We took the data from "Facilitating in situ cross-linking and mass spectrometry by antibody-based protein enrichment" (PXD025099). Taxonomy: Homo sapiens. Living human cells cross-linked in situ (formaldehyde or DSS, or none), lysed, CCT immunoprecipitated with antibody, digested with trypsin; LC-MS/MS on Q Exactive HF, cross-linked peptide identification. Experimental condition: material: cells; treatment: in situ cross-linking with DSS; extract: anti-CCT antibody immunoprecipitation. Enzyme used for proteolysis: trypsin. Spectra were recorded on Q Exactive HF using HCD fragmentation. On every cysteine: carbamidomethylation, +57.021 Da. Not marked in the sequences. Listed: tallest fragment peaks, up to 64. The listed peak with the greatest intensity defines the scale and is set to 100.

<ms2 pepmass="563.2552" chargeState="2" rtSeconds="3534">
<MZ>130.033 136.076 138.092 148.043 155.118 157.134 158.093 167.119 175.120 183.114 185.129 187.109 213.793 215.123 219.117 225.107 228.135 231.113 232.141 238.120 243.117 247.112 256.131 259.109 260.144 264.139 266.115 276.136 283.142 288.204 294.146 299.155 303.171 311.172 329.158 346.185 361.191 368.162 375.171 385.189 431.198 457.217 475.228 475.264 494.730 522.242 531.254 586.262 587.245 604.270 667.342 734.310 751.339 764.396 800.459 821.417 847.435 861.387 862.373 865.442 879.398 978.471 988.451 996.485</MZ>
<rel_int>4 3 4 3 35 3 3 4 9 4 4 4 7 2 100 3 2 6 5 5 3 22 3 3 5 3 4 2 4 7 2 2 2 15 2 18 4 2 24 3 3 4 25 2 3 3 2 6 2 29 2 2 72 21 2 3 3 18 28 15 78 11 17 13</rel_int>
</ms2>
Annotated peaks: 175.120 (y1 +R), 232.141 (y2 +G), 346.185 (y3 +N), 475.228 (y4 +E), 238.120 (y4++), 604.270 (y5 +E), 751.339 (y6 +F), 879.398 (y7 +Q), 978.471 (y8 +V), 247.112 (b2 +M[+15.9949]V), 375.171 (b3 +Q), 522.242 (b4 +F), 158.093 (y1-NH3), 329.158 (y3-NH3), 457.217 (y4-H2O), 586.262 (y5-H2O), 587.245 (y5-NH3), 734.310 (y6-NH3), 861.387 (y7-H2O), 862.373 (y7-NH3), 431.198 (y7-H2O++), 183.114 (b2-CH4SO), 311.172 (b3-CH4SO), 219.117 (a2), 531.254 (prec-CH4SO++), 228.135 (internal-VQ), 276.136 (internal-QF)
Call: M[+15.9949]VQFEENGR, probability 99%
Mods: oxidation on M1
Formula: C46H72N14O17S
Matched intensity: 70%
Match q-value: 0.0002
Source protein: T-complex protein 1 subunit gamma (CCT3, P49368)
Species: Homo sapiens
Apparently also in the isolation window: KMTPSYEIR, 2+, precursor 562.79. Ions: 260.144 (b2), 288.204 (y2), 361.191 (b3), 667.342 (y5), 764.396 (y6), 865.442 (y7), 996.485 (y8)